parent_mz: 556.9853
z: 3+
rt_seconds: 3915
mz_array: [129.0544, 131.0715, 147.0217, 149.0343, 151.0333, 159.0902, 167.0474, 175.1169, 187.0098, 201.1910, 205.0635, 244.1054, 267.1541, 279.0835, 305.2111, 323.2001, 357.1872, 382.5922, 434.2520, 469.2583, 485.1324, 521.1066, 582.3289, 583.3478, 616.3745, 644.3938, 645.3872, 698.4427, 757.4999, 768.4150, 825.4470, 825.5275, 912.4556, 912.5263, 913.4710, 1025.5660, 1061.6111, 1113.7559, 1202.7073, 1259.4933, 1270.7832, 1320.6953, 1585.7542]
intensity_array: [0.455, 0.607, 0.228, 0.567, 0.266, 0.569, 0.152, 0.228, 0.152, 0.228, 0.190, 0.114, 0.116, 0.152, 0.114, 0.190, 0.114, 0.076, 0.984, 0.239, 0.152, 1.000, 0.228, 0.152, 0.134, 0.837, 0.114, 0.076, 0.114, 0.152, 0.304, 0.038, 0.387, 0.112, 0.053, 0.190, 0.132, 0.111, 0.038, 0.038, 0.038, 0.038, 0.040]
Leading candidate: [iTRAQ8plex]-EPLISGWLFFR
Match confidence: near certain
Modified residues: an iTRAQ 8-plex tag on the N-terminus
Theoretical neutral mass: 1667.9342 Da
Error: -0.1 ppm
Matched intensity: 44%
Bond coverage: 8 of 10
Neutral mass: 1667.934 Da
Residues the ladder does not order: P2-L3
Fragment annotation: 159.0902 (imm W), 175.1169 (y1), 244.1054 (int GW), 305.2111 (whole tag), 357.1872 (int GWL), 434.2520 (b1), 469.2583 (y3), 582.3289 (y4), 644.3938 (b3), 768.4150 (y5), 825.4470 (y6), 912.4556 (y7), 1025.5660 (y8)

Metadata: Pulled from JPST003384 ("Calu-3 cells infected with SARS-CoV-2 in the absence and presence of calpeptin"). The biological material was derived from Homo sapiens. Conditions of this sample: strain: Calu-3; material: cells. The enzyme used for digestion was trypsin. The mass spectrometer used for acquisition was TripleTOF 5600.